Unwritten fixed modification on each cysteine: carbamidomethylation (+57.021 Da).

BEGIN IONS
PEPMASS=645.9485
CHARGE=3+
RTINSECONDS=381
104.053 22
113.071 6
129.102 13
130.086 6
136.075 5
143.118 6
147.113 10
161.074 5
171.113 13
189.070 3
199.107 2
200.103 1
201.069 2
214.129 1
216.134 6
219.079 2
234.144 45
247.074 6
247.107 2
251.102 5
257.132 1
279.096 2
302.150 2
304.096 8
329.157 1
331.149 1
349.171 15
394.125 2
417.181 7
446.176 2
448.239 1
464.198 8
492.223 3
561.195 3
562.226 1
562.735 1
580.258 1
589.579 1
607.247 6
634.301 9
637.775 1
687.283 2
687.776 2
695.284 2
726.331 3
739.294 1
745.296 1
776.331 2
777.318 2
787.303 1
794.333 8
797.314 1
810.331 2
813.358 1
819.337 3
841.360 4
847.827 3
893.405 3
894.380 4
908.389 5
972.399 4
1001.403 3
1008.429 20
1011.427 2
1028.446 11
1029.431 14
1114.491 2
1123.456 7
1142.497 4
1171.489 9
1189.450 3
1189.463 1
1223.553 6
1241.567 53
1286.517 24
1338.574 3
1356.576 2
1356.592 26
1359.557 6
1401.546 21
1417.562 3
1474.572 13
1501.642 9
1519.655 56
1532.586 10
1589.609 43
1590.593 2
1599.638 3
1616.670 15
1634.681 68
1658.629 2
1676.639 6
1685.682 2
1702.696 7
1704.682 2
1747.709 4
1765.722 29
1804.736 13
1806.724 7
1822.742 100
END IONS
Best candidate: LGMDYDGRPHCGLDDSK
Assignment confidence: 99%
Alternative assignments: none close
Modifications: only the fixed ones
Formula: C79H122N24O29S2
Mass error: -0.7 ppm
Backbone bonds with an ion: 14 of 16
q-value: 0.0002
Precursor neutral mass: 1934.824 Da
Order taken from the database: G7-R8, P9-H10
Peak labels: 1822.74 (y16), 1634.68 (y14), 1519.66 (y13), 1241.57 (y11), 234.14 (y2), 1765.72 (y15), 1356.59 (y12), 104.05 (imm. M), 349.17 (y3), 1616.67 (y14-H2O), 171.11 (b2), 129.10 (y1-H2O), 1804.74 (y16-H2O), 1028.45 (y9), 147.11 (y1), 1501.64 (y13-H2O), 634.30 (y6), 464.20 (y4), 794.33 (y7), 304.10 (GMD internal), 1702.70 (b15), 417.18 (b4), 1223.55 (y11-H2O), 143.12 (a2), 216.13 (y2-H2O), 1359.56 (b12), 247.07 (MD internal), 130.09 (y1-NH3), 251.10 (DY-CO internal), 136.08 (imm. Y), 161.07 (GM-CO internal), 908.39 (b8), 1142.50 (b10), 1747.71 (y15-H2O), 492.22 (YDGR internal), 1338.57 (y12-H2O), 189.07 (GM internal), 394.13 (DYD internal), 302.15 (b3), 279.10 (DY internal), 219.08 (MD-CO internal), 1011.43 (y9-NH3), 214.13 (GR internal), 329.16 (DGR internal), 448.24 (GRPH internal)

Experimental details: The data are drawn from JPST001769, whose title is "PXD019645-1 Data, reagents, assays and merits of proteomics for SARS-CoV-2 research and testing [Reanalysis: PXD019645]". Proteolysis: trypsin. What were the spectra measured on? Orbitrap Fusion Lumos.